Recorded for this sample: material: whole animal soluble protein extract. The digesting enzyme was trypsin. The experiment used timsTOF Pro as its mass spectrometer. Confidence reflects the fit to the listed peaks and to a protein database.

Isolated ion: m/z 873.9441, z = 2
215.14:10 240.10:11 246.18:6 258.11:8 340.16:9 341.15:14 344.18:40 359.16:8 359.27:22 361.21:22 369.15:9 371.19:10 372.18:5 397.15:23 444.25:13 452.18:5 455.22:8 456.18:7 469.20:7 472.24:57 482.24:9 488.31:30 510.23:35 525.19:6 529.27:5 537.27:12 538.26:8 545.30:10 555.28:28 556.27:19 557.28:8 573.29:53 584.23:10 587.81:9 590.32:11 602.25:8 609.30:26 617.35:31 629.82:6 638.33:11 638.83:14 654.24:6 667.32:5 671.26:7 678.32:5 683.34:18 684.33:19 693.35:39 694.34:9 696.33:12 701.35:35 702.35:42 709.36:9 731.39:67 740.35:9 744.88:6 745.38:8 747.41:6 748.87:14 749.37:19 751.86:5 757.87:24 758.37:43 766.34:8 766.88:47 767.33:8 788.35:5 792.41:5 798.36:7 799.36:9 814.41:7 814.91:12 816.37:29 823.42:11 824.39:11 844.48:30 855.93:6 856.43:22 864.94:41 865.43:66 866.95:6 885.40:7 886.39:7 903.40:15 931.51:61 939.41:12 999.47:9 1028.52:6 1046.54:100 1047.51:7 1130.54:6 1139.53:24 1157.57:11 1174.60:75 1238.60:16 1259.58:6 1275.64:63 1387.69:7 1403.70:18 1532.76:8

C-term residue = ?
Residue: lysine (K).

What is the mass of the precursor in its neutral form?
1745.874 Da, from (m/z − 1.00728) × 2.

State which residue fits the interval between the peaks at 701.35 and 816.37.
The step is 115.02; aspartate (D) has residue mass 115.03 and matches it.

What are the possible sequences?
TLEQTQDSLNEELVK
Match probability: 0.99

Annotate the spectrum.
1046.54 (y9) | 1174.60 (y10) | 731.39 (y6) | 865.43 (precursor-NH3 2+) | 1275.64 (y11) | 931.51 (y8) | 472.24 (b4) | 573.29 (b5) | 766.88 (y13 2+) | 758.37 (y13-NH3 2+) | 702.35 (y12 2+) | 864.94 (precursor-H2O 2+) | 344.18 (b3) | 693.35 (y12-H2O 2+) | 701.35 (b6) | 617.35 (y5) | 844.48 (y7) | 488.31 (y4) | 816.37 (b7) | 555.28 (b5-H2O) | 757.87 (y13-H2O 2+) | 359.27 (y3) | 1403.70 (y12) | 683.34 (b6-H2O) | 903.40 (b8) | 638.83 (y11 2+ isotope) | 341.15 (internal-EQT-H2O) | 444.25 (a4) | 814.91 (y14-NH3 2+) | 638.33 (y11 2+) | 240.10 (internal-EQ-H2O) | 823.42 (y14 2+) | 1157.57 (y10-NH3) | 545.30 (a5) | 215.14 (b2) | 371.19 (internal-LEQ) | 999.47 (b9-NH3) | 1532.76 (y13) | 258.11 (internal-EQ) | 359.16 (internal-EQT) | 814.41 (y14-H2O 2+) | 885.40 (b8-H2O) | 798.36 (b7-H2O) | 1028.52 (y9-H2O) | 246.18 (y2) | 1259.58 (b11) | 1130.54 (b10) | 372.18 (internal-EEL)
Apparently also in the isolation window: SGDHIVSIDDVYGGTGR/2 at m/z 874.42, with 397.15 (b4) | 510.23 (b5) | 609.30 (b6) | 696.33 (b7) | 709.36 (y7) | 824.39 (y8) | 939.41 (y9) | 1139.53 (y11) | 1238.60 (y12)